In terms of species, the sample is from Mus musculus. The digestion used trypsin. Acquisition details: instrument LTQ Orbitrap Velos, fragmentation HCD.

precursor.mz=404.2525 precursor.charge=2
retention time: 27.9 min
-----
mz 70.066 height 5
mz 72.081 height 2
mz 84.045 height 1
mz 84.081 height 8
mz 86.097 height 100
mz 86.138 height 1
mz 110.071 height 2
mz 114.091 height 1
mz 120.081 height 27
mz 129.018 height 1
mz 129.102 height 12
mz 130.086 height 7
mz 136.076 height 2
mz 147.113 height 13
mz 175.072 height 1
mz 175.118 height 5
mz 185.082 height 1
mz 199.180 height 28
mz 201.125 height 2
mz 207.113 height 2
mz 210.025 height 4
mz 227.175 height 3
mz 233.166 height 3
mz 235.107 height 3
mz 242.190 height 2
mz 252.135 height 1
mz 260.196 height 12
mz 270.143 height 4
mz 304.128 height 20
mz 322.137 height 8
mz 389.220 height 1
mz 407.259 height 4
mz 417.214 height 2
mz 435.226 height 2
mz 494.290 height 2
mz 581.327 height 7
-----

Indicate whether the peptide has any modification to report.
No reportable modification.

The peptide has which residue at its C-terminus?
Lysine, symbol K.

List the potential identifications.
  LLSSFLK, 0.95

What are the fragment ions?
{"84.08": "imm K-17", "86.10": "imm L/I", "120.08": "imm F", "129.10": "y(1)-18", "130.09": "y(1)-17", "147.11": "y(1)", "175.07": "internal SS", "199.18": "a(2)", "201.13": "internal LS", "207.11": "internal SF-28", "227.18": "b(2)", "235.11": "internal SF", "260.20": "y(2)", "304.13": "internal SSF-18", "322.14": "internal SSF", "407.26": "y(3)", "435.23": "internal LSSF", "494.29": "y(4)", "581.33": "y(5)"}

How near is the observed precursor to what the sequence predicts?
Calc. m/z 404.2524, error +0.3 ppm.

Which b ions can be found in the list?
b2.

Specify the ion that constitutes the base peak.
Peak at m/z 86.097, assigned imm L/I: the immonium ion of leucine or isoleucine.